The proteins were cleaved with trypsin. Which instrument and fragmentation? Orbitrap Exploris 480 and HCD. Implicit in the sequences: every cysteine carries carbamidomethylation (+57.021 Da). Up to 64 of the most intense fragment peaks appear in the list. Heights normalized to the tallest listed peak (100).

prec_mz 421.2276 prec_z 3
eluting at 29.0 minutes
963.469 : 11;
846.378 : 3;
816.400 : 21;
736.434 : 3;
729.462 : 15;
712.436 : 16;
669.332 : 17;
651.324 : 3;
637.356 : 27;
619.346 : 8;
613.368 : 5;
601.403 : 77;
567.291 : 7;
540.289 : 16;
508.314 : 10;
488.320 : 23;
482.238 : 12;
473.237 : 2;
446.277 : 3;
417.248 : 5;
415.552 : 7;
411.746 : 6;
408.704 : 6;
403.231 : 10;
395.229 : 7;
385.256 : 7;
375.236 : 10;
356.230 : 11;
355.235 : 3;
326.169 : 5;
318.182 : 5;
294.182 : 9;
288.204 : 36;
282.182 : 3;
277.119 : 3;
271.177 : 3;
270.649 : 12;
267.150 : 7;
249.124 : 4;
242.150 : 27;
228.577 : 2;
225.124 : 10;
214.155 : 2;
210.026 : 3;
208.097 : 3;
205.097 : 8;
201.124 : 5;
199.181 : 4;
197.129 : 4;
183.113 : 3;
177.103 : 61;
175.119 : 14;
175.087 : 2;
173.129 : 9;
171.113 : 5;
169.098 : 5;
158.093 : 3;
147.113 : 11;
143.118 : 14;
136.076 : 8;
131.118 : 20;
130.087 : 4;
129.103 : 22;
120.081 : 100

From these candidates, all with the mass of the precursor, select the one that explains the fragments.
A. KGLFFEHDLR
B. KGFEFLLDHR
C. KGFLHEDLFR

Option A.

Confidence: 99%
Fragment ions:
| m/z | ion |
|---|---|
| 120.081 | imm(F) |
| 158.093 | y(1)-NH3 |
| 169.098 | b(2)-NH3 |
| 175.119 | y(1) |
| 270.649 | y(4) 2+ |
| 271.177 | y(2)-NH3 |
| 282.182 | b(3)-NH3 |
| 288.204 | y(2) |
| 318.182 | internal GLF |
| 403.231 | y(3) |
| 408.704 | y(6) 2+ |
| 415.552 | prec-NH3 3+ |
| 446.277 | b(4) |
| 473.237 | y(7)-H2O 2+ |
| 482.238 | y(7) 2+ |
| 540.289 | y(4) |
| 567.291 | y(9) 2+ |
| 651.324 | y(5)-H2O |
| 669.332 | y(5) |
| 816.400 | y(6) |
| 963.469 | y(7) |